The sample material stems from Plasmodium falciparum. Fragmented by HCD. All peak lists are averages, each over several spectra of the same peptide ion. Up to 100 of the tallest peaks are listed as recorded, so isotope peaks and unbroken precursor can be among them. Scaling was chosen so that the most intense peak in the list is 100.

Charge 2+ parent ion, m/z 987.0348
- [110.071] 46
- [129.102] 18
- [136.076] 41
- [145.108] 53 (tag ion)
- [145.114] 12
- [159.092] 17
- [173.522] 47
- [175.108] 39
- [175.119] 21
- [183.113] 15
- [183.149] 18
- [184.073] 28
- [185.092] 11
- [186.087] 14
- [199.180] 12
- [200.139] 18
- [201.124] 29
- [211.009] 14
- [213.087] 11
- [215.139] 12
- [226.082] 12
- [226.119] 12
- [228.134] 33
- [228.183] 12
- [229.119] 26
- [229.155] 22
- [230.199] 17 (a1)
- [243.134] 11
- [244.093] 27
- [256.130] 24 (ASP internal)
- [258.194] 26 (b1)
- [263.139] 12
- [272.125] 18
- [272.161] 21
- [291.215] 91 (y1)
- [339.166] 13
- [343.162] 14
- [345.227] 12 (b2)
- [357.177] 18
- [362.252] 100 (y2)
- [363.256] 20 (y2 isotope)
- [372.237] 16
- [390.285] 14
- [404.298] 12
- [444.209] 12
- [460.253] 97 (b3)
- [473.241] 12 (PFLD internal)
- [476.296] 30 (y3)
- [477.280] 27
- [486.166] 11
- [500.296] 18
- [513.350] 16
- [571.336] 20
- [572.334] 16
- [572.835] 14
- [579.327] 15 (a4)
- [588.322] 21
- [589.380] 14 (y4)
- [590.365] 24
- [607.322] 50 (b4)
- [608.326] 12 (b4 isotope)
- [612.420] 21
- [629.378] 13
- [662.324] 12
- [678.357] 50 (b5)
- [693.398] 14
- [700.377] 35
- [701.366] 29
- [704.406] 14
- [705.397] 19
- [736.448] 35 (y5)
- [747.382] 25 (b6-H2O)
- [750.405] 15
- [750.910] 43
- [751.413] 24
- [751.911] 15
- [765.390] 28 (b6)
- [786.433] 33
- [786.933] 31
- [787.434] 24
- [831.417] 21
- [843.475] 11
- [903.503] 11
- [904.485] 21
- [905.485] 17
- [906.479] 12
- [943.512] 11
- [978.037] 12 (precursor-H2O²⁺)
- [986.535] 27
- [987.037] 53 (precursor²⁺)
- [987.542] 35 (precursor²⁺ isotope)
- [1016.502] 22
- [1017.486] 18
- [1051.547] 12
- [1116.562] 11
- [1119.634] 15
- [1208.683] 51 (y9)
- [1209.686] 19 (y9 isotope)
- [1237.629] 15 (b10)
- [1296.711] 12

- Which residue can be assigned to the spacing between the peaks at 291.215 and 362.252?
  The residue mass of alanine (A) is 71.037, which matches the gap of 71.037.

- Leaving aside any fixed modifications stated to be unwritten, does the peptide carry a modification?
  Yes. On the peptide: an iTRAQ 4-plex tag on the N-terminus and an iTRAQ 4-plex tag on K15.

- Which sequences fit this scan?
  1) [+144.1021]-ISDFASPFLDFINAK[+144.1021] (confidence 0.99)

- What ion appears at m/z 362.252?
  The ion y2 accounts for m/z 362.252: the last 2 residues (AK), charge 1+.

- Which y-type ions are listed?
  y1, y2, y3, y4, y5 and y9.

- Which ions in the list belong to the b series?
  b1, b2, b3, b4, b5, b6 and b10.